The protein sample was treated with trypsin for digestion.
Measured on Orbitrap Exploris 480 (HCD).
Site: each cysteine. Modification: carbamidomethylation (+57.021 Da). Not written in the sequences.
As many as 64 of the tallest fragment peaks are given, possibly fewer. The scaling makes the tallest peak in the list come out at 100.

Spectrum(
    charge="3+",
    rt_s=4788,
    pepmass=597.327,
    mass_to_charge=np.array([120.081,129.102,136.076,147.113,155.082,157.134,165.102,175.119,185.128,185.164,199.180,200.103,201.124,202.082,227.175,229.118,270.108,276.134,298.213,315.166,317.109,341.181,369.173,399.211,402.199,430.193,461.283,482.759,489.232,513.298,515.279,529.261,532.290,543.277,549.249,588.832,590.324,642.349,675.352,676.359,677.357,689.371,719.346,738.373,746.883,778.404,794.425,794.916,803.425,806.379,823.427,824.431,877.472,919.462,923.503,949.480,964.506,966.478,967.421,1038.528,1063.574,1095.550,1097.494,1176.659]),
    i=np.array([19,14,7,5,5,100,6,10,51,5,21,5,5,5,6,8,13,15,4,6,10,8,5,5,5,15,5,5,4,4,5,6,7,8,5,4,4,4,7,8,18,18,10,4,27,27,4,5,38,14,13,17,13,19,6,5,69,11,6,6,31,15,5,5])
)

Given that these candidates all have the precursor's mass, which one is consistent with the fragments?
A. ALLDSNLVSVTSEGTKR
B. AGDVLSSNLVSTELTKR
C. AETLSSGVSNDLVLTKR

Answer: A

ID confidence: 0.99
Assigned peaks: 157.134 a2, 964.506 y9, 185.128 b2, 803.425 y15²⁺, 1063.574 y10, 746.883 y14²⁺, 778.404 y7, 199.180 LL-CO internal, 677.357 y6, 689.371 y13²⁺, 430.193 LDSN internal, 877.472 y8, 317.109 DSN internal, 175.119 y1, 229.118 LD internal, 532.290 y10²⁺, 315.166 SNL internal, 227.175 LL internal, 794.916 y15-NH3²⁺, 461.283 y4, 482.759 y9²⁺, 202.082 SN internal, 201.124 VT internal, 1176.659 y11, 794.425 y15-H2O²⁺, 588.832 y11²⁺, 298.213 b3, 590.324 y5, 738.373 y14-NH3²⁺